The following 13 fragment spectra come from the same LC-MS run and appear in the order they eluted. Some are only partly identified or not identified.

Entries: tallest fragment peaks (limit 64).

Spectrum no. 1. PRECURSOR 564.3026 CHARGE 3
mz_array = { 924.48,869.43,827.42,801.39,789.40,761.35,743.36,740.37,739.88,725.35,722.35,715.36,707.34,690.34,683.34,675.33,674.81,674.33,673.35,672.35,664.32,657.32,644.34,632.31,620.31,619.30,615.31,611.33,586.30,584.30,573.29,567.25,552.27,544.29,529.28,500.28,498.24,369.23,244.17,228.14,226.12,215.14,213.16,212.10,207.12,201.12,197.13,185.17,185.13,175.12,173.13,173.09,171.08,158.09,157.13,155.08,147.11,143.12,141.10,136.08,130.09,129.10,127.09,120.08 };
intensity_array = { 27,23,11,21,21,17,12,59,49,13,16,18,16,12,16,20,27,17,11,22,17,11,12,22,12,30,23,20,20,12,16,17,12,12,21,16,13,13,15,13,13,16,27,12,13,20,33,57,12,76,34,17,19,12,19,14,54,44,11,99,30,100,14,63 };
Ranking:
1. IVLQNGAH[Carbamidomethyl]EVFNHR (favoured, 75%)
Measured neutral mass: 1689.886 Da
Interpreted peaks: 175.12 = y1; 573.29 = y4; 672.35 = y5; 801.39 = y6; 498.24 = y7^2; 619.30 = y10^2; 739.88 = y12^2; 789.40 = y13^2; 213.16 = b2; 158.09 = y1-17; 674.33 = y11-18^2; 674.81 = y11-17^2; 185.17 = a2; 120.08 = immonium F

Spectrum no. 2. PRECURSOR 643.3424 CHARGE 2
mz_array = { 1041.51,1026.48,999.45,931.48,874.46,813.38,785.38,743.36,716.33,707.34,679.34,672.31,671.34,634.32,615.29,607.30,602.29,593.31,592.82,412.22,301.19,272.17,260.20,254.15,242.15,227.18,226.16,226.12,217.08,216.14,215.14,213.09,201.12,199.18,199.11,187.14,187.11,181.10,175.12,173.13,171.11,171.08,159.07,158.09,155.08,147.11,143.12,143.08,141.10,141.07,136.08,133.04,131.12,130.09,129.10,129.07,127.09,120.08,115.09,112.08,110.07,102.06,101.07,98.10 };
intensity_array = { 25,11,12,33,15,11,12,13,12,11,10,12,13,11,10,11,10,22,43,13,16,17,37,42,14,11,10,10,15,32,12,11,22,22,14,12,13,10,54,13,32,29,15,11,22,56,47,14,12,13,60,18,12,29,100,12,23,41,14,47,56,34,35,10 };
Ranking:
1. TPK[Formyl]GPSSVEDIK (probable, 90%)
Mods: formylation on K3
Chemical formula: C55H92N14O21
Mass error: +11.0 ppm
Source protein: Nucleophosmin (NPM1, P06748)
Measured neutral mass: 1284.670 Da
Interpreted peaks: 147.11 = y1; 260.20 = y2; 874.46 = y8; 931.48 = y9; 592.82 = y11^2; 199.11 = b2; 1026.48 = b10; 129.10 = y1-18; 130.09 = y1-17; 181.10 = b2-18; 171.11 = a2; 102.06 = immonium E

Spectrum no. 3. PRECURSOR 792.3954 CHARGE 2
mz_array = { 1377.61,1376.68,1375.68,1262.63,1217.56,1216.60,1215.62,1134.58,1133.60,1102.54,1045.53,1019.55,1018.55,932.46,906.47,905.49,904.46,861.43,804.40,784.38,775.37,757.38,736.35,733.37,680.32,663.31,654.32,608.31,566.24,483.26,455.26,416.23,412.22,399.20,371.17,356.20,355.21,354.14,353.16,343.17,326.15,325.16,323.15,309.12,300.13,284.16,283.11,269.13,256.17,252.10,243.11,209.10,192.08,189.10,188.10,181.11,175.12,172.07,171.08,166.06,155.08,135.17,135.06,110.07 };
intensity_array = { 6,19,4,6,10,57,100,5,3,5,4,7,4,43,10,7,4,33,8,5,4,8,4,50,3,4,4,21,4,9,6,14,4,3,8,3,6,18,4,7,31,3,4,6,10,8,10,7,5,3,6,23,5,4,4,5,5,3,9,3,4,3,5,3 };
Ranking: unassigned
Measured neutral mass: 1582.776 Da

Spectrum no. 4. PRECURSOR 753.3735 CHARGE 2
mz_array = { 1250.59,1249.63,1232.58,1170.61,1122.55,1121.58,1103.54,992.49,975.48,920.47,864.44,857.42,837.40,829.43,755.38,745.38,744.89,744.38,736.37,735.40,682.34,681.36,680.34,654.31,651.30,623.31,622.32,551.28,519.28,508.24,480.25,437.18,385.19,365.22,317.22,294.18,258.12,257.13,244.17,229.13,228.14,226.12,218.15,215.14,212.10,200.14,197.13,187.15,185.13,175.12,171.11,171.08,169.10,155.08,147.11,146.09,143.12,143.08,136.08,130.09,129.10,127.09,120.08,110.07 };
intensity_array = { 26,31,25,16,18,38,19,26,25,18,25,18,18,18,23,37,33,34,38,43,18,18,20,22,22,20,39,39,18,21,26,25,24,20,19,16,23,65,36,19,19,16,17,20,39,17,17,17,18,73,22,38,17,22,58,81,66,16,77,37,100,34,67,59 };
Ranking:
1. [Carbamidomethyl]-AQQEQELAADAFK (favoured, 70%)
Measured neutral mass: 1504.732 Da
Interpreted peaks: 147.11 = y1; 294.18 = y2; 365.22 = y3; 480.25 = y4; 551.28 = y5; 622.32 = y6; 735.40 = y7; 864.44 = y8; 992.49 = y9; 1249.63 = y11; 257.13 = b2; 385.19 = b3; 129.10 = y1-18; 130.09 = y1-17; 975.48 = y9-17; 1103.54 = y10-18; 1232.58 = y11-17; 680.34 = y12-18^2; 229.13 = a2; 120.08 = immonium F

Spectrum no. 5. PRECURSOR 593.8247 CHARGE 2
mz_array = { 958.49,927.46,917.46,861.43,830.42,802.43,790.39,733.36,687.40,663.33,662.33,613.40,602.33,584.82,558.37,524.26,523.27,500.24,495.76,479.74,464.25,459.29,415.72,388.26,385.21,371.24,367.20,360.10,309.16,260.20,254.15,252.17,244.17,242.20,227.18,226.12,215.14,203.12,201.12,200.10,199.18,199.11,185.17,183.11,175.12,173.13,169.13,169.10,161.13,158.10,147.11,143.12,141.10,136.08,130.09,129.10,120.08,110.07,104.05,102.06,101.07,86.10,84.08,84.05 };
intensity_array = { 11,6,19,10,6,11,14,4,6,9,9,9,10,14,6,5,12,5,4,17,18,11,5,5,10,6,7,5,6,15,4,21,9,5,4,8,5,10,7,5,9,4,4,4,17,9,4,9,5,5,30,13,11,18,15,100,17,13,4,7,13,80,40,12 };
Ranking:
1. [Formyl]-LKDDEVAQLK (probable, 90%)
Mods: formylation on the N-terminus
Chemical formula: C51H87N13O19
Mass error: +9.0 ppm
Source protein: L-lactate dehydrogenase B chain (LDHB, P07195)
Measured neutral mass: 1185.635 Da
Interpreted peaks: 147.11 = y1; 260.20 = y2; 388.26 = y3; 459.29 = y4; 687.40 = y6; 802.43 = y7; 917.46 = y8; 385.21 = b3; 500.24 = b4; 129.10 = y1-18; 130.09 = y1-17; 252.17 = b2-18; 367.20 = b3-18; 584.82 = prec-18^2; 360.10 = int. DDE; 84.05 = immonium E-18; 84.08 = immonium K-17; 86.10 = immonium L/I; 101.07 = immonium Q; 102.06 = immonium E

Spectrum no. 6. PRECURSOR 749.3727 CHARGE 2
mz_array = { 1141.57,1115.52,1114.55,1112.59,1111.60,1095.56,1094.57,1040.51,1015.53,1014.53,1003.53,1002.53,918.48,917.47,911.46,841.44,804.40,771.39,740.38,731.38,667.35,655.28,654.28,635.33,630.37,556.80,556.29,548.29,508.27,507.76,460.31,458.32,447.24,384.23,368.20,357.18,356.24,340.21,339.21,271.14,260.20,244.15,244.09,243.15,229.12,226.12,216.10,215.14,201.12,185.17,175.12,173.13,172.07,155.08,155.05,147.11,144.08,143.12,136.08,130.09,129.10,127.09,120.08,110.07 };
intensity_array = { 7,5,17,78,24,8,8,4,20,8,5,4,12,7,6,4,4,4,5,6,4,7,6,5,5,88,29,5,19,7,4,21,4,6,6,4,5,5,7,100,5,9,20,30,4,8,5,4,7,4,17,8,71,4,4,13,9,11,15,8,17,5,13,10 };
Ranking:
1. [Carbamidomethyl]-ADLTEYLSTHYK (outside chance, 25%)
2. AD[Carbamidomethyl]LTEYLSTHYK (outside chance, 10%)
The fragments leave the site open.
Measured neutral mass: 1496.731 Da
Interpreted peaks (first sequence): 147.11 = y1; 447.24 = y3; 548.29 = y4; 635.33 = y5; 911.46 = y7; 1040.51 = y8; 1141.57 = y9; 244.09 = b2; 357.18 = b3; 129.10 = y1-18; 130.09 = y1-17; 731.38 = y6-17; 216.10 = a2; 110.07 = immonium H; 136.08 = immonium Y

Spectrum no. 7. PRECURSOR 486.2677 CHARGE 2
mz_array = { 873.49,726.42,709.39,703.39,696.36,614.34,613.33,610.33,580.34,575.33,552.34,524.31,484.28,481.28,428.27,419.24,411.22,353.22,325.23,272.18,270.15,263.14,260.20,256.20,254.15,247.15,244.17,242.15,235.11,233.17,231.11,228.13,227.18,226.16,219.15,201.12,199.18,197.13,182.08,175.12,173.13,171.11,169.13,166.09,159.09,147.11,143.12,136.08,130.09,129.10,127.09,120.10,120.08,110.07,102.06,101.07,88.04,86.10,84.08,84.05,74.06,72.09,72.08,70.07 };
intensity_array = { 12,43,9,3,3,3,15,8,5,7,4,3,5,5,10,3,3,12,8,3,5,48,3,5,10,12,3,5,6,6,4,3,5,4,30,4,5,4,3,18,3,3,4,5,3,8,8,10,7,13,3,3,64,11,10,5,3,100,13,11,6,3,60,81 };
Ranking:
1. VPGVVGAEPF (favoured, 70%)
Measured neutral mass: 970.521 Da
Interpreted peaks: 166.09 = y1; 263.14 = y2; 197.13 = b2; 254.15 = b3; 353.22 = b4; 580.34 = b7; 709.39 = b8; 169.13 = a2; 226.16 = a3; 325.23 = a4; 228.13 = int. VGA; 481.28 = int. PGVVGA; 70.07 = immonium P; 72.08 = immonium V; 84.05 = immonium E-18; 102.06 = immonium E; 120.08 = immonium F

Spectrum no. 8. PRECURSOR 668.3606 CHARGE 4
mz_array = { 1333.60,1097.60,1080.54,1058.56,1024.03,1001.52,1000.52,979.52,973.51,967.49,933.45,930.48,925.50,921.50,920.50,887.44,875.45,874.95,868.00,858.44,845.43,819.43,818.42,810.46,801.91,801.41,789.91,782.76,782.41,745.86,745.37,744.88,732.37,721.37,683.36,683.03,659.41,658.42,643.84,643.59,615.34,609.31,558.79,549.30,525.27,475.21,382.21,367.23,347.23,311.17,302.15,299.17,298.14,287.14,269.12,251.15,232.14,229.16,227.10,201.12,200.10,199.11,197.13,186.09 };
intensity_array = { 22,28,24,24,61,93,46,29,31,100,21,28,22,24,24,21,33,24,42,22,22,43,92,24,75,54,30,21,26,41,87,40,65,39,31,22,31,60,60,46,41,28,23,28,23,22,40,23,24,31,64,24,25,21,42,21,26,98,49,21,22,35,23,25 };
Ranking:
1. VPEANILGQIGHGYK[Methyl]YAIGSLNEGR (probable, 85%)
Mods: methylation on K15
Chemical formula: C119H188N34O36
Mass error: +7.8 ppm
Source protein: Short/branched chain specific acyl-CoA dehydrogenase, mitochondrial (ACADSB, P45954)
Measured neutral mass: 2669.413 Da
Interpreted peaks: 232.14 = y2; 732.37 = y7; 845.43 = y8; 721.37 = y13^2; 789.91 = y14^2; 818.42 = y15^2; 874.95 = y16^2; 967.49 = y18^2; 1024.03 = y19^2; 683.03 = y19^3; 782.41 = y22^3; 643.59 = y24^4; 197.13 = b2; 615.34 = b12^2; 643.84 = b13^2; 930.48 = y17-17^2; 298.14 = int. PEA; 299.17 = int. ANI; 525.27 = int. PEANI; 683.36 = y19^3 iso1; 875.45 = y16^2 iso1

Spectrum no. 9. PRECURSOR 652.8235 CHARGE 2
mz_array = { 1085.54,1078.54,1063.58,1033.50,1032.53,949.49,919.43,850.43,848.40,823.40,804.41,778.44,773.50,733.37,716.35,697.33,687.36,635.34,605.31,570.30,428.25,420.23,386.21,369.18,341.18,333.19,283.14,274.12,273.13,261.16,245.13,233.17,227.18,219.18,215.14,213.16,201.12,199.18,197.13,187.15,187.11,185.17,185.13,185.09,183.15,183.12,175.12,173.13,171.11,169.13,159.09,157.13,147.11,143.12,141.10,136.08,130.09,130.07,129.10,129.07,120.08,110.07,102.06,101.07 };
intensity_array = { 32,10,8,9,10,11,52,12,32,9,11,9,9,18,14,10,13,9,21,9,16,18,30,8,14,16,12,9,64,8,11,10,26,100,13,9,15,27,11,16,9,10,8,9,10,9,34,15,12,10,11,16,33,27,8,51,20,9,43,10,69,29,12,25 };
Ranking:
1. [Formyl]-MLLADQGQSWK (probable, 85%)
Mods: formylation on the N-terminus
Chemical formula: C57H89N15O18S
Mass error: +7.2 ppm
Source protein: Glutathione S-transferase P (GSTP1, P09211)
Measured neutral mass: 1303.632 Da
Interpreted peaks: 147.11 = y1; 333.19 = y2; 420.23 = y3; 605.31 = y5; 733.37 = y6; 848.40 = y7; 919.43 = y8; 1032.53 = y9; 273.13 = b2; 386.21 = b3; 129.10 = y1-18; 130.09 = y1-17; 716.35 = y6-17; 245.13 = a2; 101.07 = immonium Q; 159.09 = immonium W

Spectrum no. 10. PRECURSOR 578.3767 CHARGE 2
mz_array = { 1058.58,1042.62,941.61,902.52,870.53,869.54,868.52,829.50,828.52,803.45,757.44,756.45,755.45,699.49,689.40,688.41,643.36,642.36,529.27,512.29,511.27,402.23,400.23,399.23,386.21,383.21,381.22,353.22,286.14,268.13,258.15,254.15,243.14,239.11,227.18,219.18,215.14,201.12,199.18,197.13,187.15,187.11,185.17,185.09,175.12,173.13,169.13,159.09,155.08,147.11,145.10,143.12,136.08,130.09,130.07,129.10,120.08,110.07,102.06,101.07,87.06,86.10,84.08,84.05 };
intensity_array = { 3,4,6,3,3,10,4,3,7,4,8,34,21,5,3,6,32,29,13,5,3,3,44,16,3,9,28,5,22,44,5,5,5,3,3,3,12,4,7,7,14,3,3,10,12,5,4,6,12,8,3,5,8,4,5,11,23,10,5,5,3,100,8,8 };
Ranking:
1. ITLEVAK[Formyl]LIK (uncertain, 40%)
Measured neutral mass: 1154.739 Da
Interpreted peaks: 147.11 = y1; 699.49 = y6; 828.52 = y7; 941.61 = y8; 215.14 = b2; 129.10 = y1-18; 130.09 = y1-17; 197.13 = b2-18; 187.15 = a2; 84.05 = immonium E-18; 84.08 = immonium K-17; 86.10 = immonium L/I; 102.06 = immonium E

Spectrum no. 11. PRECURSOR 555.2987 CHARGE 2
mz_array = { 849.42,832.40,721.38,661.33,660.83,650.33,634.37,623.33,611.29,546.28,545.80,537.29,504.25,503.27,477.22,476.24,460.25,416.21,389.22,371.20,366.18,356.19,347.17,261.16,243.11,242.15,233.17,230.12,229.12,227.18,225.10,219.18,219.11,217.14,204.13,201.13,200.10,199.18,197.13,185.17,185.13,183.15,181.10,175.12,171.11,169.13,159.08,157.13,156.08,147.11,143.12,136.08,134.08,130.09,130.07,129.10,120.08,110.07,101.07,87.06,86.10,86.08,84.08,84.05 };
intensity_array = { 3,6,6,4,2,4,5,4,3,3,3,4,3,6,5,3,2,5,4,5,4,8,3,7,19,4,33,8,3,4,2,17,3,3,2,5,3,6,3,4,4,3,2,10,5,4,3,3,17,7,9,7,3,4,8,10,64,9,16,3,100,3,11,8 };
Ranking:
1. FLQAFFISH (secure, 99%)
Mods: none
Chemical formula: C56H76N12O12
Mass error: +11.1 ppm
Source protein: 11-beta-hydroxysteroid dehydrogenase type 2 (HSD11B2, P80365)
Measured neutral mass: 1108.583 Da
Peptide ends: one end was not made by the enzyme
Interpreted peaks: 156.08 = y1; 243.11 = y2; 356.19 = y3; 503.27 = y4; 650.33 = y5; 721.38 = y6; 849.42 = y7; 261.16 = b2; 389.22 = b3; 460.25 = b4; 225.10 = y2-18; 832.40 = y7-17; 416.21 = y7-18^2; 233.17 = a2; 546.28 = prec-18^2; 200.10 = int. QA; 201.13 = int. IS; 219.11 = int. AF; 242.15 = int. LQ; 347.17 = int. QAF; 366.18 = int. AFF; 84.05 = immonium Q-17; 86.10 = immonium L/I; 101.07 = immonium Q; 110.07 = immonium H; 120.08 = immonium F

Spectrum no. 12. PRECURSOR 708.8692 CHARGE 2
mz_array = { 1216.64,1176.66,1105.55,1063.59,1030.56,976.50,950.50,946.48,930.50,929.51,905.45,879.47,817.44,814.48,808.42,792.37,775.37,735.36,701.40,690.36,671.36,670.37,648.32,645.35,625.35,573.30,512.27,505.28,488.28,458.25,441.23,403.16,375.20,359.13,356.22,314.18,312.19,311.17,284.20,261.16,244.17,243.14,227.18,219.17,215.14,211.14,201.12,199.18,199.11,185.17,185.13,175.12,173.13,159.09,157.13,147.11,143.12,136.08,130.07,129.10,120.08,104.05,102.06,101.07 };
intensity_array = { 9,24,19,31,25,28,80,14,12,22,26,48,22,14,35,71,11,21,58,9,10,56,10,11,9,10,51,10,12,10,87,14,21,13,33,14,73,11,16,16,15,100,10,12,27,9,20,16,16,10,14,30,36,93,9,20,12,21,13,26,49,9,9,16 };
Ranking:
1. [Formyl]-AVLEALGSC[Carbamidomethyl]LNNK (probable, 90%)
Mods: formylation on the N-terminus and carbamidomethylation on C9
Chemical formula: C59H101N17O21S
Mass error: +11.3 ppm
Source protein: Serine hydroxymethyltransferase, cytosolic (SHMT1, P34896)
Measured neutral mass: 1415.724 Da
Interpreted peaks: 147.11 = y1; 261.16 = y2; 375.20 = y3; 648.32 = y5; 735.36 = y6; 792.37 = y7; 905.45 = y8; 976.50 = y9; 1105.55 = y10; 199.11 = b2; 312.19 = b3; 441.23 = b4; 512.27 = b5; 625.35 = b6; 129.10 = y1-18; 284.20 = a3; 102.06 = immonium E

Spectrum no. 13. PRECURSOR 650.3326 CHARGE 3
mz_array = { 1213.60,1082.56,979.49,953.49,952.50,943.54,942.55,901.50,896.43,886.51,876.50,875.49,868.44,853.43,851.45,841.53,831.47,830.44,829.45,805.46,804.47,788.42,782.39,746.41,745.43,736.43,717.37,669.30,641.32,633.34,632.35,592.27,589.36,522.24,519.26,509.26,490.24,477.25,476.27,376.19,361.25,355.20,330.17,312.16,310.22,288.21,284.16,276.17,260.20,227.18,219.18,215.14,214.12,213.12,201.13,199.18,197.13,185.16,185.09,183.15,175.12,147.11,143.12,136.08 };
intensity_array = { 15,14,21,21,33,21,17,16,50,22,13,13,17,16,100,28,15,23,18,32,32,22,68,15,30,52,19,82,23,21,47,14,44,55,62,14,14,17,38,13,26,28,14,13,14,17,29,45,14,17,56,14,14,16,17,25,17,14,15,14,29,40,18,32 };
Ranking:
1. [Formyl]-LNEHFLNTTDFLDTIK (probable, 85%)
Mods: formylation on the N-terminus
Chemical formula: C88H133N21O29
Mass error: +9.3 ppm
Source protein: Isocitrate dehydrogenase [NADP], mitochondrial (IDH2, P48735)
Measured neutral mass: 1947.976 Da
Interpreted peaks: 147.11 = y1; 260.20 = y2; 361.25 = y3; 476.27 = y4; 589.36 = y5; 736.43 = y6; 851.45 = y7; 952.50 = y8; 522.24 = b4; 669.30 = b5; 782.39 = b6; 896.43 = b7; 490.24 = b8-18^2; 868.44 = a7; 312.16 = int. LDT-18; 330.17 = int. LDT; 376.19 = int. DFL

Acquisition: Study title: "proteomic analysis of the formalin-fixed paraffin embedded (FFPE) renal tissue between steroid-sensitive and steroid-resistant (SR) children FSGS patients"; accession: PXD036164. The material is from Homo sapiens. Digestion protease: trypsin. For these measurements the instrument was Q Exactive HF and fragmentation was done by HCD.